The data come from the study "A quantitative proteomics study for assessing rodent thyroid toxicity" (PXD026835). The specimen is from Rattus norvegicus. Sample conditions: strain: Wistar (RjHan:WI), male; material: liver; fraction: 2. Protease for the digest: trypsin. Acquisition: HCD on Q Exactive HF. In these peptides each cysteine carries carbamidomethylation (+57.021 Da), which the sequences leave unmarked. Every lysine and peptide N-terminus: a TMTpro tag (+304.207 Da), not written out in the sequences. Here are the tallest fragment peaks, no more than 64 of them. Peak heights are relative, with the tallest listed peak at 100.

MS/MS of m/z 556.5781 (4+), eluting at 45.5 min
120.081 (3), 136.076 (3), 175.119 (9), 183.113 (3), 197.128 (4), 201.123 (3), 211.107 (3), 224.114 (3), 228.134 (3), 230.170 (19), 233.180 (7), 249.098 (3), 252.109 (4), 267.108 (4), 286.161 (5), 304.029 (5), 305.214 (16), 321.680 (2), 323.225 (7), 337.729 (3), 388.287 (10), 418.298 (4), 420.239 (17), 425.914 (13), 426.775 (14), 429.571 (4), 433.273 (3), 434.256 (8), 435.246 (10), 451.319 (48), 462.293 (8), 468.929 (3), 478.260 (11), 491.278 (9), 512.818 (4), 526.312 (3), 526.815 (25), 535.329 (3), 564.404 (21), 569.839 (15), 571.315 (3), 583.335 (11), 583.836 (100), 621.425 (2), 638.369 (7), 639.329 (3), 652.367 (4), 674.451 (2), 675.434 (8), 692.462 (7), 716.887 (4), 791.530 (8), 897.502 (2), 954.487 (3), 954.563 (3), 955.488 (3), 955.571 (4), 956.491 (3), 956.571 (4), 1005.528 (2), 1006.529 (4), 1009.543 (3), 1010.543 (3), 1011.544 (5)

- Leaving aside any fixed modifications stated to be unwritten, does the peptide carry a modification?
  None to report.

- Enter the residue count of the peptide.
  It has 11 residues.

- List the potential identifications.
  {"KDAENHEVQLK": 0.99}

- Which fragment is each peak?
  224.11 is internal-NH-CO, 228.13 is internal-VQ, 249.10 is internal-HE-H2O, 252.11 is internal-NH, 267.11 is internal-HE, 305.21 is whole tag, 426.78 is b2^2, 435.25 is b6^3, 451.32 is y1, 462.29 is b3^2, 478.26 is b7^3, 526.82 is b4^2, 564.40 is y2, 583.84 is b5^2, 652.37 is b6^2, 674.45 is y3-H2O, 675.43 is y3-NH3, 692.46 is y3, 716.89 is b7^2, 791.53 is y4

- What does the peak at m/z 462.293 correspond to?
  The signal at m/z 462.293 is annotated b3^2: the first 3 residues (KDA), charge 2+.